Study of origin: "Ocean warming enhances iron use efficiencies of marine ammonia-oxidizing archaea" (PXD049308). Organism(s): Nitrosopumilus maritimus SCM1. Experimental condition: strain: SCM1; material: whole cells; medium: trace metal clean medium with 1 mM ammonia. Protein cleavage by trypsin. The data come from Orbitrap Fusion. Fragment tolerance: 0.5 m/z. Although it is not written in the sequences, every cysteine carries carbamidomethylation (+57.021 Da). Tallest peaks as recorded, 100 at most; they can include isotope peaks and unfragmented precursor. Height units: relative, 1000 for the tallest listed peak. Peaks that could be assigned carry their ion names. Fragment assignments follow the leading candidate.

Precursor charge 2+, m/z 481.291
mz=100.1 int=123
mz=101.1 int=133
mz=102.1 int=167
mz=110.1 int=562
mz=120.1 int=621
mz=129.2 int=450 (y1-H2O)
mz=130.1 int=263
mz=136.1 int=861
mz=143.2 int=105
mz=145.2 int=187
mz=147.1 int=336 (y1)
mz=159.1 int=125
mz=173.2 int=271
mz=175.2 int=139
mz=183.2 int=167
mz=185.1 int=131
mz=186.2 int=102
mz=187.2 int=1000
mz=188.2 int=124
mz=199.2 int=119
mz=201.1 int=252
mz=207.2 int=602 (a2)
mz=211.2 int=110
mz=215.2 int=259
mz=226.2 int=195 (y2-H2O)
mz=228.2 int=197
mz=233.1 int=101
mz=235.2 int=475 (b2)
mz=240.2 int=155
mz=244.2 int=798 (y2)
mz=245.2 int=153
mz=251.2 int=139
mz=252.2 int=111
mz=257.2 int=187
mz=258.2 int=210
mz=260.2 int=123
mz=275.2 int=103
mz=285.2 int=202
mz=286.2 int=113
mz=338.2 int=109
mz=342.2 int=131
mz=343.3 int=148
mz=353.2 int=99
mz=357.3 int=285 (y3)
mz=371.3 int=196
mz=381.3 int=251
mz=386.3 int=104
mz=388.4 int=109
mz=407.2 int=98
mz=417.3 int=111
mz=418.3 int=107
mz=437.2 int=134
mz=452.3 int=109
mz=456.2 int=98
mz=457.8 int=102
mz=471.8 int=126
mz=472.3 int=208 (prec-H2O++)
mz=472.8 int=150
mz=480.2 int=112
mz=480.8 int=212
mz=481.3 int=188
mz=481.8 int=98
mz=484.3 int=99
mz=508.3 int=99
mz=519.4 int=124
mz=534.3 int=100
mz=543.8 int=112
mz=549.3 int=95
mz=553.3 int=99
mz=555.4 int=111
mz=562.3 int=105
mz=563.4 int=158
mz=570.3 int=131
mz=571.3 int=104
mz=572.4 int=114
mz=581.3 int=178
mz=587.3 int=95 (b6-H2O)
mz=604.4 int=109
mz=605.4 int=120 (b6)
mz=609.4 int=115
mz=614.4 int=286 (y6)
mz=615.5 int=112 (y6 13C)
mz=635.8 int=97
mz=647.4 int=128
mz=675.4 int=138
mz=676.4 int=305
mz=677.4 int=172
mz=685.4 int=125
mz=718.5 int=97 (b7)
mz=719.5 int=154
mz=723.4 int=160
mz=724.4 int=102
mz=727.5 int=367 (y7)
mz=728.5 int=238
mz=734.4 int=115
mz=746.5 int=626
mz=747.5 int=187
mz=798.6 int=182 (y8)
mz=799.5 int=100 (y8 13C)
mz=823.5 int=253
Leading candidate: YALGTVIPK - 99%
Mods: none; Molecular formula: C46H76N10O12; Calculated monoisotopic mass: 960.5644 Da; Cleavages seen: 6 of 8; Precursor neutral mass: 960.567 Da; Residues whose order the peaks leave open: G4-V6